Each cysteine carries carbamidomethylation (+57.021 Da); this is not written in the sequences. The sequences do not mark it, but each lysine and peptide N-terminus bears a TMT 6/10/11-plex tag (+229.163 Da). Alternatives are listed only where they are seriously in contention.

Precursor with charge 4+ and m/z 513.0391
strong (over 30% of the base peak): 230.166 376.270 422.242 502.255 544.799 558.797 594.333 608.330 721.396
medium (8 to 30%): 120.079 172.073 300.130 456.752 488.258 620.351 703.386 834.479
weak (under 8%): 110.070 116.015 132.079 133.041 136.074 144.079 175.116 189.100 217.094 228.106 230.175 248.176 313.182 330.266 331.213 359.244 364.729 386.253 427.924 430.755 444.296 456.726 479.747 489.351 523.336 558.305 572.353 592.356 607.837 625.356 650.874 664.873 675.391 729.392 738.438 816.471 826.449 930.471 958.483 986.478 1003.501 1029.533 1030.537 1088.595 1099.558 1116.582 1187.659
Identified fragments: {"y1 +K": 376.270, "y2 +F": 523.336, "y3 +S[Dehydrated]": 592.356, "y4 +E": 721.396, "y5 +L": 834.479, "b1 +T": 331.213, "b2 +L": 444.296, "b3 +Q": 572.353, "b4^2 +R": 364.729, "b5^2 +D": 422.242, "b6 +C": 1003.501, "b6^2": 502.255, "b7 +L": 1116.582, "b7^2": 558.797, "b8^2 +V": 608.330, "b9^2 +L": 664.873, "b10^2 +E": 729.392, "y1-NH3": 359.244, "y4-H2O": 703.386, "y5-H2O": 816.471, "b5-NH3": 826.449, "b6-NH3": 986.478, "b7-NH3": 1099.558, "a7": 1088.595, "internal-S[Dehydrated]F-CO": 189.100, "internal-S[Dehydrated]F": 217.094, "imm(F)": 120.079, "imm(C(cam))": 133.041, "cleaved tag": 230.166}
Leading candidate: TLQRDCLVLES[Dehydrated]FK
Match confidence: 90%
Could also be: none in contention
Modifications: dehydration on S11 | Precursor mass error: -10.8 ppm | Explained intensity: 58% | Bonds covered: 12 of 12 | From protein: Phosphatidylinositol 4-phosphate 5-kinase type-1 gamma (Pip5k1c, O70161) | Organism: Mus musculus

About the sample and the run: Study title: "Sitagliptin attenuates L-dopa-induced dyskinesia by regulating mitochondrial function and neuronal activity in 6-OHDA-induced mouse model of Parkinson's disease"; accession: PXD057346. The sample derives from Mus musculus. Sample details: run type: fraction series; material: striatum; mixed conditions: vehicle + L-dopa and sitagliptin + L-dopa; fraction: fraction 09. Protein digestion was performed with trypsin. Acquisition details: instrument Orbitrap Exploris 240, fragmentation HCD.